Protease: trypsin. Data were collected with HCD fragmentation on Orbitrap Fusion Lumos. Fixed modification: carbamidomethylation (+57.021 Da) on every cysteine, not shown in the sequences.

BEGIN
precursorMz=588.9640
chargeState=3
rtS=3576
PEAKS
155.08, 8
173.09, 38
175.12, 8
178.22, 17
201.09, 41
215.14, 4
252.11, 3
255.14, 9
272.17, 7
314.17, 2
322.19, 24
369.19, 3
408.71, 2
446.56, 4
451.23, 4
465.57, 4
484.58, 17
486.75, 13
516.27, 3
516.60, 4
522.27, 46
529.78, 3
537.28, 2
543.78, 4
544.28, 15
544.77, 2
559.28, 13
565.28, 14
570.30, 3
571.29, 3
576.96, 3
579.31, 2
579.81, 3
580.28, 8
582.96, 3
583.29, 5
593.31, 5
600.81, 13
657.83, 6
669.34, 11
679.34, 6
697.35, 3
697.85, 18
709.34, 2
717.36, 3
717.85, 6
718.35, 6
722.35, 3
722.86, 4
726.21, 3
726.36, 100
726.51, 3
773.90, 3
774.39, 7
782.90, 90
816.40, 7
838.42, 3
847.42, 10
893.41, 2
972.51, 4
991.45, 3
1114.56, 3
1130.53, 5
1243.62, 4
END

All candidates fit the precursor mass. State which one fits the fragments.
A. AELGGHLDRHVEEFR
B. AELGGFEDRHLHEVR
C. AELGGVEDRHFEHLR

A, i.e. AELGGHLDRHVEEFR.

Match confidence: confident
Peaks accounted for:
175.12 y1
322.19 y2
451.23 y3
580.28 y4
679.34 y5
816.40 y6
408.71 y6++
972.51 y7
486.75 y7++
600.81 y9++
669.34 y10++
697.85 y11++
726.36 y12++
484.58 y12+++
782.90 y13++
522.27 y13+++
847.42 y14++
565.28 y14+++
201.09 b2
314.17 b3
543.78 b10++
593.31 b11++
657.83 b12++
722.35 b13++
717.36 y12-H2O++
717.85 y12-NH3++
773.90 y13-H2O++
774.39 y13-NH3++
838.42 y14-H2O++
173.09 a2
582.96 precursor-H2O+++
583.29 precursor-NH3+++
252.11 int GGH
718.35 y12-NH3++ isotope
722.86 b13++ isotope